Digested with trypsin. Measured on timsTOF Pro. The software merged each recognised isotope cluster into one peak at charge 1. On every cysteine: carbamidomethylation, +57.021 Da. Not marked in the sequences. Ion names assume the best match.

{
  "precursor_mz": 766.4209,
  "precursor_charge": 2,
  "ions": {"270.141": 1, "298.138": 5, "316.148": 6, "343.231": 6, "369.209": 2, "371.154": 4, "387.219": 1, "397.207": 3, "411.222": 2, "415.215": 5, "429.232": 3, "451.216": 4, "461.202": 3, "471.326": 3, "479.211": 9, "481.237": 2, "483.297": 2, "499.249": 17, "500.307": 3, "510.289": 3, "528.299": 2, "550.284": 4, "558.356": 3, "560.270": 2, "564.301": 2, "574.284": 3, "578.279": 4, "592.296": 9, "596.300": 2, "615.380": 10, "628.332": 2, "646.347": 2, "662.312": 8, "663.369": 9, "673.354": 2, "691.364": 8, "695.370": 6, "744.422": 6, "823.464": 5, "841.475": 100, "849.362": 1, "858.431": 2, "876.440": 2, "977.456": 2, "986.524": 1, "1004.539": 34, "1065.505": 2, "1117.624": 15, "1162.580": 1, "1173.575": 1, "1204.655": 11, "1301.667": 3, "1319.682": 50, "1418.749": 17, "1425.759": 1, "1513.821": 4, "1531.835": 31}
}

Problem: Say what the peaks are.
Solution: y3 343.231; y4 471.326; y5 558.356; y6 615.380; y7 744.422; y8 841.475; y9 1004.539; y10 1117.624; y11 1204.655; y12 1319.682; y13 1418.749; b4 415.215; b5 528.299; b6 691.364; y8-H2O 823.464; y9-H2O 986.524; y12-H2O 1301.667; b4-H2O 397.207; b5-H2O 510.289; b6-H2O 673.354; a4 387.219; a5 500.307; a6 663.369; parent 1531.835; internal N(+0.98)SL-H2O 298.138; internal N(+0.98)SL 316.148; internal PEGS 371.154; internal N(+0.98)SLY 479.211; internal PEGSK 499.249; internal PEGSKP 596.300

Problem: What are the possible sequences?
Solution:
1) LVN(+0.98)SLYPEGSKPVK - almost certain

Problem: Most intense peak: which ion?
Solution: It is y8 at m/z 841.475: the last 8 residues (PEGSKPVK), charge 1+.

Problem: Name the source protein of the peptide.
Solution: Transgelin (Tagln, P37804), residues 65 to 78.